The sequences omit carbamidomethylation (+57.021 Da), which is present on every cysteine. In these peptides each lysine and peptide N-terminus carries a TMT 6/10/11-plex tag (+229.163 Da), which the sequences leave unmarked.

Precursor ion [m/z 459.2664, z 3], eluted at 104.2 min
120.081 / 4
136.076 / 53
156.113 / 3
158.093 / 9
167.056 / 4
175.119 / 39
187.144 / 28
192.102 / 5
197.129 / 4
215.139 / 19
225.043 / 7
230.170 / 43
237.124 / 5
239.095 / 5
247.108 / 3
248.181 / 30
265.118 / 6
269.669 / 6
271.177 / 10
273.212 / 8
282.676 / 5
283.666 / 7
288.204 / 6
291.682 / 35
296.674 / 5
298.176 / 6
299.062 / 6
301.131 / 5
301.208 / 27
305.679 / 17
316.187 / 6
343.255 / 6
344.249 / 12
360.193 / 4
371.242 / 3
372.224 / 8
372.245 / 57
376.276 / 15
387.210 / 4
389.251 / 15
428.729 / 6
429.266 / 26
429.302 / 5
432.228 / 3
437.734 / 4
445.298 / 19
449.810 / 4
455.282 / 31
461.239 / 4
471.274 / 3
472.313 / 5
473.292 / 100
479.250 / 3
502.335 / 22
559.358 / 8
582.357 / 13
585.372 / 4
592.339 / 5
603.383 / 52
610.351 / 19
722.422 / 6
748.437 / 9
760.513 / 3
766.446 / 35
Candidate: AATHYTITIR - 99%
Modifications: only the fixed ones
Elemental formula: C59[13C]4H103N16[15N]O17
Monoisotopic mass: 1374.7822 Da
Intensity explained: 77%
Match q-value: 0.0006
Protein: Tenascin (TNC, P24821)
Location: 1227-1236
Observed mass: 1374.777 Da
Peak annotations:
120.081 / 4 (?)
136.076 / 53 (Imm-Y)
156.113 / 3 (?)
158.093 / 9 (y1-NH3+)
167.056 / 4 (?)
175.119 / 39 (y1+)
187.144 / 28 (TI-CO internal)
192.102 / 5 (?)
197.129 / 4 (TI-H2O internal)
215.139 / 19 (TI internal)
225.043 / 7 (?)
230.170 / 43 (intact tag)
237.124 / 5 (YT-CO internal)
239.095 / 5 (?)
247.108 / 3 (YT-H2O internal)
248.181 / 30 (?)
265.118 / 6 (YT internal)
269.669 / 6 (?)
271.177 / 10 (y2-NH3+)
273.212 / 8 (a1+)
282.676 / 5 (?)
283.666 / 7 (?)
288.204 / 6 (y2+)
291.682 / 35 (?)
296.674 / 5 (b4-H2O++)
298.176 / 6 (TIT-H2O internal)
299.062 / 6 (?)
301.131 / 5 (HY internal)
301.208 / 27 (b1+)
305.679 / 17 (b4++)
316.187 / 6 (TIT internal)
343.255 / 6 (?)
344.249 / 12 (a2+)
360.193 / 4 (?)
371.242 / 3 (y3-H2O+)
372.224 / 8 (y3-NH3+)
372.245 / 57 (b2+)
376.276 / 15 (?)
387.210 / 4 (b5++)
389.251 / 15 (y3+)
428.729 / 6 (b6-H2O++)
429.266 / 26 (?)
429.302 / 5 (?)
432.228 / 3 (?)
437.734 / 4 (b6++)
445.298 / 19 (a3+)
449.810 / 4 (?)
455.282 / 31 (b3-H2O+)
461.239 / 4 (?)
471.274 / 3 (?)
472.313 / 5 (?)
473.292 / 100 (b3+)
479.250 / 3 (YTIT internal)
502.335 / 22 (y4+)
559.358 / 8 (?)
582.357 / 13 (a4+)
585.372 / 4 (y5-H2O+)
592.339 / 5 (b4-H2O+)
603.383 / 52 (y5+)
610.351 / 19 (b4+)
722.422 / 6 (?)
748.437 / 9 (y6-H2O+)
760.513 / 3 (?)
766.446 / 35 (y6+)

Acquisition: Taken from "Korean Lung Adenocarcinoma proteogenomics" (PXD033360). The sample is from Homo sapiens. Conditions of this sample: material: lung tissue; clinical group: never-smoker lung adenocarcinoma without EGFR or ALK alteration; extract: tryptic peptides, high-pH reversed-phase fraction, global proteome; fraction: 24. The peptides result from digestion with trypsin. Instrument: Q Exactive, HCD.